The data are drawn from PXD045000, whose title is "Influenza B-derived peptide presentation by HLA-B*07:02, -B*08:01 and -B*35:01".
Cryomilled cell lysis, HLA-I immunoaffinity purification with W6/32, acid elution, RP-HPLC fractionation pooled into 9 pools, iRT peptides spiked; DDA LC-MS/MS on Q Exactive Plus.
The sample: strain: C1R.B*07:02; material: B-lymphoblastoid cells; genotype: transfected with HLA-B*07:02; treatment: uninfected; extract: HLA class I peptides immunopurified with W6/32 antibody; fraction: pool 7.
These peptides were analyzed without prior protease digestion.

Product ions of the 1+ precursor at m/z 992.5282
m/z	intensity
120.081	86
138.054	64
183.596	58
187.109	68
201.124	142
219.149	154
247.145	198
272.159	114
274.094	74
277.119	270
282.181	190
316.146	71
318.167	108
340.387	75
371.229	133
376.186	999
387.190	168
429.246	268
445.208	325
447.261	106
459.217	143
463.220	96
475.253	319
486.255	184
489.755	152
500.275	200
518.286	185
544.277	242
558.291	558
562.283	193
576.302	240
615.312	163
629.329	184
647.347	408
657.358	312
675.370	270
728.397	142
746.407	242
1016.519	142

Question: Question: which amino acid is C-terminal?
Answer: Leucine or isoleucine (L/I).

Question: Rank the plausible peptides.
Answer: {"VFEVSLADL": "99%"}

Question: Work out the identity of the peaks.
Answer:
ion	m/z
b3	376.186
b4	475.253
b6-18	657.358
int FE	277.119
b6	675.370
b7	746.407
b5-18	544.277
y5-18	500.275
b2	247.145
b5	562.283
y5	518.286
int SLAD	387.190
a2	219.149
b7-18	728.397
int SL	201.124
int VSLA	371.229
int SLA	272.159
y3	318.167
a4	447.261
int FEVS	463.220
immonium F	120.081
int VS	187.109

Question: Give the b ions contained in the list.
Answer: b2, b3, b4, b5, b6 and b7.